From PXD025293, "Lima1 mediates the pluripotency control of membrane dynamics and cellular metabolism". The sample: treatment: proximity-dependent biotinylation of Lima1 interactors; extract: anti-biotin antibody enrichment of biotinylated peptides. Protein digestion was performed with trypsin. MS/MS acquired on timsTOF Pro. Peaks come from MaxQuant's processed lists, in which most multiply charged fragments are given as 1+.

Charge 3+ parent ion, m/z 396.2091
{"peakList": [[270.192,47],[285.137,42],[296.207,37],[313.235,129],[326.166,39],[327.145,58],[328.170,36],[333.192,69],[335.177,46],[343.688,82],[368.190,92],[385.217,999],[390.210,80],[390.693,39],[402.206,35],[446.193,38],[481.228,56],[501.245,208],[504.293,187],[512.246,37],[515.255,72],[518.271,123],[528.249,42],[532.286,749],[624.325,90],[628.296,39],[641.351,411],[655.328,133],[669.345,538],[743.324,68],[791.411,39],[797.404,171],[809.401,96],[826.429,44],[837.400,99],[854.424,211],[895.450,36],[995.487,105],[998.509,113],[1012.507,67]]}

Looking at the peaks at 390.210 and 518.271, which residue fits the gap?
For a gap of 128.061, the match is glutamine (Q), with residue mass 128.059.

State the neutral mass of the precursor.
The m/z less the proton mass (1.00728), all multiplied by 3, is 1185.605 Da.

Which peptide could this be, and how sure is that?
RLDFHQGWK (confidence 99%)

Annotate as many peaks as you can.
b3 385.217; b4 532.286; b5 669.345; a5 641.351; b7 854.424; y4-NH3 501.245; a4 504.293; b6 797.404; y5 655.328; y4 518.271; b7-NH3 837.400; b3-NH3 368.190; y3 390.210; b4-NH3 515.255; y2 333.192; y8-H2O 1012.507; b2 270.192; b5^2+ 335.177; a7 826.429; b6-NH3^2+ 390.693; b8-NH3^2+ 512.246; y5^2+ 328.170

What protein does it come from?
Sentrin-specific protease 3 (Senp3, Q9EP97), residues 502 to 510.

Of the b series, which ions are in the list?
b2, b3, b4, b5, b6 and b7.

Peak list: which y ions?
y2, y3, y4 and y5.